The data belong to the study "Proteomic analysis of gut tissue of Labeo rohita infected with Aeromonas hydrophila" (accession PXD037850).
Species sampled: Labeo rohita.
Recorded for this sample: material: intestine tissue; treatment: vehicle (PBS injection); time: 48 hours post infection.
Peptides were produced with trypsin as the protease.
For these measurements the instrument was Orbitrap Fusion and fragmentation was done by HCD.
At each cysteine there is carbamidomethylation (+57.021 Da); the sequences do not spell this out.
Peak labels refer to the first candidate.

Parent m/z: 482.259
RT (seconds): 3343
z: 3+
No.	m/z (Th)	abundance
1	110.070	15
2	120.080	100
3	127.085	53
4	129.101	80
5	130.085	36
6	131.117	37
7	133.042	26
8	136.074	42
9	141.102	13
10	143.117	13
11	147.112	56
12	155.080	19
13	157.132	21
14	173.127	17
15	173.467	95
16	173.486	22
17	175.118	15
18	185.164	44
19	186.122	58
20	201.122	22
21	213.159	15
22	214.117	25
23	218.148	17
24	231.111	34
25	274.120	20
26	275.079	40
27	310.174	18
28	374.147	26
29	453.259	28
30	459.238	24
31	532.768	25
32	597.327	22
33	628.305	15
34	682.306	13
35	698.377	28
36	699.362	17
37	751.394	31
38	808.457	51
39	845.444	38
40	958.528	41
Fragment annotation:
147.112,y1
218.148,y2
597.327,y5
698.377,y6
845.444,y7
958.528,y8
274.120,b2
129.101,y1-H2O
130.085,y1-NH3
201.122,y2-NH3
374.147,internal CNV
110.070,immonium H
120.080,immonium F
133.042,immonium C(cam)
Sequence: LCNVLFTHELAK
Probability correct: 99%
Could also be: none close
Formula: C65H105N17O18S
Calculated monoisotopic mass: 1443.7544 Da
Explained intensity: 40%
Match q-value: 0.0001